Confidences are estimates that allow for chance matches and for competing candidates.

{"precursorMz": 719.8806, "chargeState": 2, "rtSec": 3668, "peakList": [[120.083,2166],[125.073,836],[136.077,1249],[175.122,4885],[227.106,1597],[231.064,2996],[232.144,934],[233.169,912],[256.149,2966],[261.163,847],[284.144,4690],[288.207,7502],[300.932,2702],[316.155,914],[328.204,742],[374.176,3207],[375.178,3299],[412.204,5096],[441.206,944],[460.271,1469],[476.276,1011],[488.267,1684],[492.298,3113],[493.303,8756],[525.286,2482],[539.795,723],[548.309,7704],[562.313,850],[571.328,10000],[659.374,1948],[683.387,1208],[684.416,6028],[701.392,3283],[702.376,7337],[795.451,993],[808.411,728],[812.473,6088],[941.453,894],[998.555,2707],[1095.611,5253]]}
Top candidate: N(+0.98)DLPWQLPADLR (98%)
Monoisotopic mass: 1437.7252 Da; Error: +14.9 ppm; Matched intensity: 59%; Backbone bonds with an ion: 8 of 11; Protein's organism: Brochothrix thermosphacta; Neutral mass: 1437.747 Da
Matched peaks:
175.122 y1
231.064 b2
256.149 PW-CO internal
284.144 PW internal
288.207 y2
316.155 a3
412.204 PWQ internal
441.206 b4
525.286 LPWQ internal
539.795 y9-NH3 2+
548.309 y9 2+
571.328 y5
684.416 y6
795.451 y7-NH3
812.473 y7
998.555 y8
1095.611 y9

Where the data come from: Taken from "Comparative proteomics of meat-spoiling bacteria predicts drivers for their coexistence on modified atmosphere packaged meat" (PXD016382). Conditions of this sample: material: bacterial cells; medium: meat simulation medium; time: exponential growth phase. The digesting enzyme was trypsin. The measurements used Q Exactive HF-X as the mass spectrometer and HCD for fragmentation.